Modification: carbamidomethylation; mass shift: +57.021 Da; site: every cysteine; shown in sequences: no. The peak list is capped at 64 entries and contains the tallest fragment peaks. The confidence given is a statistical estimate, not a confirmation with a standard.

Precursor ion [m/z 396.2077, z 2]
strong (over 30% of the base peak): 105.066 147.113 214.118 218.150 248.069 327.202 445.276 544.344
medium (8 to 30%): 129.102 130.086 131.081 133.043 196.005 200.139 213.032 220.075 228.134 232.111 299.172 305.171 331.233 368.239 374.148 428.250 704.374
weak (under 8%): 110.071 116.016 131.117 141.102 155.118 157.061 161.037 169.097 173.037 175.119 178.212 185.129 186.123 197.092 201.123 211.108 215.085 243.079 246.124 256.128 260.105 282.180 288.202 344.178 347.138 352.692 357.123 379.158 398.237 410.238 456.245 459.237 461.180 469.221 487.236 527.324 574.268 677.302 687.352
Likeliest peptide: SCVNLAK 99%
Formula: C32H58N10O11S
Calculated monoisotopic mass: 790.4007 Da
Backbone bonds with an ion: 6 of 6
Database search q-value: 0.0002
Observed mass: 790.401 Da
What each peak is: y1 (147.113); y2 (218.150); y3 (331.233); y4 (445.276); y5 (544.344); y6 (704.374); y6++ (352.692); b2 (248.069); b3 (347.138); b4 (461.180); b5 (574.268); y1-H2O (129.102); y1-NH3 (130.086); y2-H2O (200.139); y2-NH3 (201.123); y4-NH3 (428.250); y6-NH3 (687.352); y6-NH3++ (344.178); a2 (220.075); internal-LA (185.129); internal-VN-CO (186.123); internal-VN (214.118); internal-NL (228.134); internal-CV-CO (232.111); internal-CV (260.105); internal-NLA (299.172); internal-VNL (327.202); internal-CVN (374.148); internal-VNLA (398.237); imm C(cam) (133.043)

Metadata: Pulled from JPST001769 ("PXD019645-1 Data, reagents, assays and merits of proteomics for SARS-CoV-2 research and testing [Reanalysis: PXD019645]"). Proteins were subjected to digestion with trypsin. Acquired on Orbitrap Fusion Lumos.